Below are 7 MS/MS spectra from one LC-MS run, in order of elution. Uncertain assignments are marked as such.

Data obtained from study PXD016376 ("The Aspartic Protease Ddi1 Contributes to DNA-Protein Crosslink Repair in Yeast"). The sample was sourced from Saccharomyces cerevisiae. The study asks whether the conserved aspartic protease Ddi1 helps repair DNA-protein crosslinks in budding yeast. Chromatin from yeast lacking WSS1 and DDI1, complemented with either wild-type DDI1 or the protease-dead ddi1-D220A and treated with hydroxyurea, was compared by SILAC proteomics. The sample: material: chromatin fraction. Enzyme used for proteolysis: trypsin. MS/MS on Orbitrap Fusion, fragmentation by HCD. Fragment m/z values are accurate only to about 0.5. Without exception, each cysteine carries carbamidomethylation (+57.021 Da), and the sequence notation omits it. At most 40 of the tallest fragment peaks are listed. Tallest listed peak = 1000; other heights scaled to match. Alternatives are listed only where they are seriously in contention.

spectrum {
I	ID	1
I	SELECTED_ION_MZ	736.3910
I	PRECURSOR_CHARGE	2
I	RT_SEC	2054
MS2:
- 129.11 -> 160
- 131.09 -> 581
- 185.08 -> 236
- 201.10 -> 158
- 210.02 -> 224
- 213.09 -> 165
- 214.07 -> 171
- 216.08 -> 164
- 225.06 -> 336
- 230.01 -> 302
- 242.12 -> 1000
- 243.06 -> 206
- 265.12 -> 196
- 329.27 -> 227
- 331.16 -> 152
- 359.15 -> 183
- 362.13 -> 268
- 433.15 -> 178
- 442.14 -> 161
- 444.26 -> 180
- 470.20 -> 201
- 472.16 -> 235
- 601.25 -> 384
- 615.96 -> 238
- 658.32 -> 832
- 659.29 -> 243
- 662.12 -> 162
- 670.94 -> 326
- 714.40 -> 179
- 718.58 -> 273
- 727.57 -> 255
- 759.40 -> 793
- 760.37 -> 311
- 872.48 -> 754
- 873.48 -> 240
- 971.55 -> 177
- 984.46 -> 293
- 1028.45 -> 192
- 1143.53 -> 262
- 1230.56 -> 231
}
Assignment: LQSN(+0.98)GVLTGPAANTK
Reliability: very strong, 99%
Not ruled out: -
Explained intensity: 66%; Species: Saccharomyces cerevisiae
Peak assignments: 242.12 b2, 658.32 y7, 759.40 y8, 872.48 y9, 601.25 y6, 225.06 b2-17, 670.94 y14-18^2, 760.37 y8 isotope, 362.13 y3, 1143.53 y12, 727.57 precursor-18^2, 659.29 y7 isotope, 873.48 y9 isotope, 615.96 y13^2, 1230.56 y13, 329.27 b3, 1028.45 y11, 444.26 b4, 433.15 y4, 971.55 y10, 214.07 a2, 129.11 y1-18

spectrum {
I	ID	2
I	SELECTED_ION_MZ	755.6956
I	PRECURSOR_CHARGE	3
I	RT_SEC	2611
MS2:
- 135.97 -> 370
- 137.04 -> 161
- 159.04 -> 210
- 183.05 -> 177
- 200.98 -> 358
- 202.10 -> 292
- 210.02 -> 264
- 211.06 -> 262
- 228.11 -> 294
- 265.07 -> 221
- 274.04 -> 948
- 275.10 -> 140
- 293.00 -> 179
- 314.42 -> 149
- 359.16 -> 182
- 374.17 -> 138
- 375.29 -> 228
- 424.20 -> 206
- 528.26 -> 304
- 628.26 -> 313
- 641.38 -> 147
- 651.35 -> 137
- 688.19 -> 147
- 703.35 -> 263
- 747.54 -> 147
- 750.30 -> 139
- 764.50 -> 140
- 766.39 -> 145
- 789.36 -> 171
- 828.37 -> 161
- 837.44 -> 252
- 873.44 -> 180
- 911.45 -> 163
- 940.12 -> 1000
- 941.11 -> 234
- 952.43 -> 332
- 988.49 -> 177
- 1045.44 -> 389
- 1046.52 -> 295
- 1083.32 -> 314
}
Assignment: TGDLGGSN(+0.98)STTEVGDAVAEEVKK
Reliability: moderate, 80%
Not ruled out: -
Peak assignments: 940.12 y19^2, 274.04 b3, 1045.44 y10, 628.26 y12-18^2, 1046.52 y10 isotope, 703.35 y6, 159.04 b2, 359.16 a4, 873.44 y8, 988.49 y9, 911.45 y18^2, 374.17 y3

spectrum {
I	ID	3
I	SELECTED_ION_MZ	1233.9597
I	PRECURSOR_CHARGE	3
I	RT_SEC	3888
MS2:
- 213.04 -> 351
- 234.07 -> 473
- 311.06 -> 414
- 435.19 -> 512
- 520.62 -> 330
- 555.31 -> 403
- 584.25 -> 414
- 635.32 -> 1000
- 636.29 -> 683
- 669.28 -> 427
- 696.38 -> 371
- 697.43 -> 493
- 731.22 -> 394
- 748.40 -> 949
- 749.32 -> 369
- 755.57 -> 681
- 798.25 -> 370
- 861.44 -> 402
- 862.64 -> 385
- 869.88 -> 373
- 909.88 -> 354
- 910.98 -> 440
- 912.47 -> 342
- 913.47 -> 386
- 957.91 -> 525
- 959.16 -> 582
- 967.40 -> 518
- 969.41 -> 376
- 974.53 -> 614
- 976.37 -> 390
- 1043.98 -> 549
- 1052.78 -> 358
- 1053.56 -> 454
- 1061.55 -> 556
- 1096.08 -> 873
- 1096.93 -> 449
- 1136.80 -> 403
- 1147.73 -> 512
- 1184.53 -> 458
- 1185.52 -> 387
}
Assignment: ALLHFNSEGTNPNNPSGSLLNESTTELLLSNTVSK selected as M+1
Reliability: moderate, 80%
Not ruled out: -
Peak assignments: 635.32 y6, 748.40 y7, 1096.08 y21^2, 755.57 b14^2, 974.53 y9, 435.19 b4, 234.07 y2, 1184.53 b11, 861.44 y8, 976.37 b19^2, 1185.52 b11 isotope, 969.41 b9, 696.38 b6, 749.32 y7 isotope, 912.47 b8

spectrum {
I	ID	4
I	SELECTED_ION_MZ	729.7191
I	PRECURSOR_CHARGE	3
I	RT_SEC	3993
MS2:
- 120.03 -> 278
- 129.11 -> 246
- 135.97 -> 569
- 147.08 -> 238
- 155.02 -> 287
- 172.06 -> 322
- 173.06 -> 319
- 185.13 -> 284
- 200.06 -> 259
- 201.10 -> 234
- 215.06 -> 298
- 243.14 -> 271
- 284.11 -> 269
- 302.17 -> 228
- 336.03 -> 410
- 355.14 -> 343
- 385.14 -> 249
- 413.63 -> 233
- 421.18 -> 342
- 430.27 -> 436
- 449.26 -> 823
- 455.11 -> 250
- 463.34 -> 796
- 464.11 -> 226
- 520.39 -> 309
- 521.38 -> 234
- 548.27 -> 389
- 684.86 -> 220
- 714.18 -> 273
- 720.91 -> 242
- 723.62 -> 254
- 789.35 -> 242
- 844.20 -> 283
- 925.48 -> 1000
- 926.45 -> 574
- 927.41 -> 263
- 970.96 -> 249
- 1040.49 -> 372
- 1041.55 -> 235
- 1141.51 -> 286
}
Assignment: QATAEFLTALTDPNGFHLIK
Reliability: strong, 90%
Not ruled out: -
Explained intensity: 46%; Species: Saccharomyces cerevisiae
Peak assignments: 925.48 y8, 463.34 y8^2, 926.45 y8 isotope, 1040.49 y9, 355.14 b4-17 or y3-18, 172.06 a2, 1141.51 y10, 844.20 y15^2, 120.03 Imm-F, 714.18 y13^2 or y6, 243.14 y2-17, 284.11 b3-17, 200.06 b2, 723.62 precursor-18^3, 129.11 y1-18, 147.08 y1, 1041.55 y9 isotope

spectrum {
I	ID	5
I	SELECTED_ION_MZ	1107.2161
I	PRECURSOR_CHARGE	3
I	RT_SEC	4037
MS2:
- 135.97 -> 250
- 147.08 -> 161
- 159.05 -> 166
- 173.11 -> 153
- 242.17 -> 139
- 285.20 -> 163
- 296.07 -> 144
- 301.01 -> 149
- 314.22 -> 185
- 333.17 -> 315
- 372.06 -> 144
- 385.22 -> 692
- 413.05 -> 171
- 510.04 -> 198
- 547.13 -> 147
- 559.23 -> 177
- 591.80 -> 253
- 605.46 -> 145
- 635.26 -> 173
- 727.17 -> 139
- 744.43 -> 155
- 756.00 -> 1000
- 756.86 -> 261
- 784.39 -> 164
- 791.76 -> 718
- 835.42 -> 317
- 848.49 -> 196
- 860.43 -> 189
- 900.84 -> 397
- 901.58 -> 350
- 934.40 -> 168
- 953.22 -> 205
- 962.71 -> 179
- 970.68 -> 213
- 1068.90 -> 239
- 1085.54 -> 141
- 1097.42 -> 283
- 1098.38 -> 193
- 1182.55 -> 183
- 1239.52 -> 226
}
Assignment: RGTEDLDFYIGNEALVASQGPSYSLSYPIR selected as M+1
Reliability: strong, 90%
Not ruled out: -
Explained intensity: 53%; Species: Saccharomyces cerevisiae
Peak assignments: 756.00 b13^2, 791.76 b14^2, 385.22 y3, 835.42 y7, 1097.42 b9, 591.80 y10^2, 135.97 Imm-Y, 1068.90 b20^2, 1239.52 y11 or a11, 1098.38 b9 isotope, 860.43 y16-18^2, 1182.55 y10, 559.23 b5, 635.26 y5, 934.40 b8, 1085.54 y9

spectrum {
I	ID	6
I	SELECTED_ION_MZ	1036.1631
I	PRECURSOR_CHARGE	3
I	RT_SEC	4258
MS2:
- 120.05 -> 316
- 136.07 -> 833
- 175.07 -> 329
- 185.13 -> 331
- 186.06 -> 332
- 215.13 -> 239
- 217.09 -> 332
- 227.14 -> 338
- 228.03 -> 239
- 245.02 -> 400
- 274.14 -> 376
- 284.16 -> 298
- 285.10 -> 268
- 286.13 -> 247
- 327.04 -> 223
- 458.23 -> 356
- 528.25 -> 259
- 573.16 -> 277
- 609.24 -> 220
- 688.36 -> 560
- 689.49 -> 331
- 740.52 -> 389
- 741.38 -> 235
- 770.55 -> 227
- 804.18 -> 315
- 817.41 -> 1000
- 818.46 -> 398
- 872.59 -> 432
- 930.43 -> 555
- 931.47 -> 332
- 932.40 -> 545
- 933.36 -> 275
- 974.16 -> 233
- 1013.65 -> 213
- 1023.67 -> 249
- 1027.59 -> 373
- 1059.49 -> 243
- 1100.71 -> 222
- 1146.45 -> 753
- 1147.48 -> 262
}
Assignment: EDISSLILDHDLGAYTSESEIEDDAIVR selected as M+1
Reliability: strong, 90%
Not ruled out: -
Explained intensity: 57%
Peak assignments: 817.41 y7, 136.07 Imm-Y, 1146.45 y10, 688.36 y6, 930.43 y8, 872.59 b16^2, 245.02 b2, 818.46 y7 isotope, 740.52 b14^2, 274.14 y2, 458.23 y4, 217.09 a2, 931.47 y8 isotope, 689.49 y6 isotope, 175.07 y1, 573.16 y5, 1147.48 y10 isotope, 1059.49 y9

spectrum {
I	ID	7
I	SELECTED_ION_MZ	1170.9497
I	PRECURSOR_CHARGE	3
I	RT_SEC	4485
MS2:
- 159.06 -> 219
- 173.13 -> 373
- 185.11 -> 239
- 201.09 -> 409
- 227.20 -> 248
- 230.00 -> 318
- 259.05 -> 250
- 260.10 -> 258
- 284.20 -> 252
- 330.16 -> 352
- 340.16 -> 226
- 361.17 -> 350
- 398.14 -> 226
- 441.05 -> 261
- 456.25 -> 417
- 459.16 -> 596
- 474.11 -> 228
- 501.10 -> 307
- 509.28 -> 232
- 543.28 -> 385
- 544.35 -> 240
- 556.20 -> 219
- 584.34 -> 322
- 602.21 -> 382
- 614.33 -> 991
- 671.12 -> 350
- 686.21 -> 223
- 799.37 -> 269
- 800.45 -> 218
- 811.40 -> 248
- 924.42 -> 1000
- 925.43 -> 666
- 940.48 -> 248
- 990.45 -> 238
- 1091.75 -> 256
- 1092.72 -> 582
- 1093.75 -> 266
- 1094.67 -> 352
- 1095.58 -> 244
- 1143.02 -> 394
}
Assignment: SLEEINIGQELTGFVNNSSGNHLWLTISPVLK selected as M+1
Reliability: strong, 85%
Not ruled out: -
Explained intensity: 34%; Species: Saccharomyces cerevisiae
Peak assignments: 459.16 b4, 456.25 y4, 201.09 b2, 1143.02 y21^2, 543.28 y5, 173.13 a2, 330.16 b3, 799.37 b7, 441.05 b4-18, 260.10 y2, 940.48 y17^2, 990.45 y18^2, 686.21 b6, 159.06 Imm-W